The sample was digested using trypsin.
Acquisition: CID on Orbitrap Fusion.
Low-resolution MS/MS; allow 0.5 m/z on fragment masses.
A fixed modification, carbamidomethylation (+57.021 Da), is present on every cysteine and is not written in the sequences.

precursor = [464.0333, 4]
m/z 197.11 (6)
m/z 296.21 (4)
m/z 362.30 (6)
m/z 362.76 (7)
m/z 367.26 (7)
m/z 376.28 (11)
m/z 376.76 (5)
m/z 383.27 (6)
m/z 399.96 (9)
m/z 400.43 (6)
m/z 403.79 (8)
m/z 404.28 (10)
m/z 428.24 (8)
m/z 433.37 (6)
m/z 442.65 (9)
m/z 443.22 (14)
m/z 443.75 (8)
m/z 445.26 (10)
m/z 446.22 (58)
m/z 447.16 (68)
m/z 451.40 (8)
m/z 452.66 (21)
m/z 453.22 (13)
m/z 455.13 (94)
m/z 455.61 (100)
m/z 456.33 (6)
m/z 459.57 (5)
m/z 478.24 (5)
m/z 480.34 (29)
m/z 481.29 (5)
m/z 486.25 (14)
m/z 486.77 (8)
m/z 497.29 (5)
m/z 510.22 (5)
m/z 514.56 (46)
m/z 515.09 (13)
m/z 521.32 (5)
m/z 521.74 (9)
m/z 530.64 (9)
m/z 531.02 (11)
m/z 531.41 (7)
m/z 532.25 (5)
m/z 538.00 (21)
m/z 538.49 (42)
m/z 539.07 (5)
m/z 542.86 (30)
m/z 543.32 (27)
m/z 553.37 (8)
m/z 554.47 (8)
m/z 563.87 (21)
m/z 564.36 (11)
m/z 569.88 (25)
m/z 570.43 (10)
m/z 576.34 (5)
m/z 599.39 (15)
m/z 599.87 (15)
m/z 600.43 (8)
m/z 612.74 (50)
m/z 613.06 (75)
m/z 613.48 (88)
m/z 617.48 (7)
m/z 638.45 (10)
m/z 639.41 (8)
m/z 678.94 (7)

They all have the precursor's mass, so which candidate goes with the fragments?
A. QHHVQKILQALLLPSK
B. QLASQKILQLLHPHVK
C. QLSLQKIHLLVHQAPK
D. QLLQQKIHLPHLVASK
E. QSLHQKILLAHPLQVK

B, namely QLASQKILQLLHPHVK. The counts of b and y ions that match are 4 for A, 13 for B, 10 for C, 7 for D and 5 for E.

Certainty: 0.99
Matched peaks: 514.56: y13+++, 542.86: y9++, 480.34: y4, 599.87: y10++, 486.25: y8++, 638.45: b6-H2O, 617.48: y5, 481.29: y4 isotope